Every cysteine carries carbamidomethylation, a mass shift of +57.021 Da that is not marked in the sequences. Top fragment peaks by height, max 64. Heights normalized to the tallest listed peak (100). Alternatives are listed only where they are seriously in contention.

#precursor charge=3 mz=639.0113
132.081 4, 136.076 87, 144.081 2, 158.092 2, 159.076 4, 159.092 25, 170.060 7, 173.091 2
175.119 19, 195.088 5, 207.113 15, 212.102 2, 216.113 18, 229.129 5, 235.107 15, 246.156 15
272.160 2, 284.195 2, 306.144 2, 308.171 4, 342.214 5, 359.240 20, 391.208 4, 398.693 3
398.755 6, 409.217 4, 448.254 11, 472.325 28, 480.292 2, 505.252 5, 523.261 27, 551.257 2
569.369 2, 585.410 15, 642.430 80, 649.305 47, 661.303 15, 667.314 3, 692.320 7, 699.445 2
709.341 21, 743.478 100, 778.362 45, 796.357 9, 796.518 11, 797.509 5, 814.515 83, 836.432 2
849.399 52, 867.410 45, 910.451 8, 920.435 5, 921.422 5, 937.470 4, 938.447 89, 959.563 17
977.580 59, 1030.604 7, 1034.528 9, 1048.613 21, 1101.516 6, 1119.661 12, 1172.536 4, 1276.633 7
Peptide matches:
1. HGLTNWSAAYATGLLLAR | 0.99
PTMs: none | Mass error: +0.5 ppm | Explained intensity: 85% | Bonds covered: 16 of 17 | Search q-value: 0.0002
Matched peaks:
136.076 Imm-Y
158.092 y1-NH3
159.076 int(SA)
159.092 Imm-W
173.091 int(AT)
175.119 y1
195.088 b2
207.113 int(AY-CO)
229.129 y2-NH3
235.107 int(AY)
246.156 y2
272.160 int(GLT)
284.195 int(GLL)
306.144 int(AAY)
308.171 b3
342.214 y3-NH3
359.240 y3
391.208 b4-H2O
398.693 b7^2
398.755 y8-H2O^2
409.217 b4
472.325 y4
480.292 y9-H2O^2
505.252 b5-H2O
523.261 b5
551.257 b10^2
585.410 y5
642.430 y6
692.320 b6-NH3
709.341 b6
743.478 y7
778.362 b7-H2O
814.515 y8
849.399 b8-H2O
867.410 b8
910.451 a9
920.435 b9-H2O
921.422 b9-NH3
938.447 b9
959.563 y9-H2O
977.580 y9
1030.604 y10-H2O
1048.613 y10
1101.516 b10
1119.661 y11

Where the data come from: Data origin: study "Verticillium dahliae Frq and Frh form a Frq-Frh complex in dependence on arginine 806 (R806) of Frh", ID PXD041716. The analysed material came from Verticillium dahliae JR2. Conditions of this sample: strain: JR2; material: mycelium; medium: simulated xylem medium; time: 2 days; extract: GFP pull-down eluate. enzyme=trypsin. The peptides were measured on Q Exactive HF. These are deconvoluted peaks, so an ion of higher charge, the precursor included, can appear at its 1+ m/z.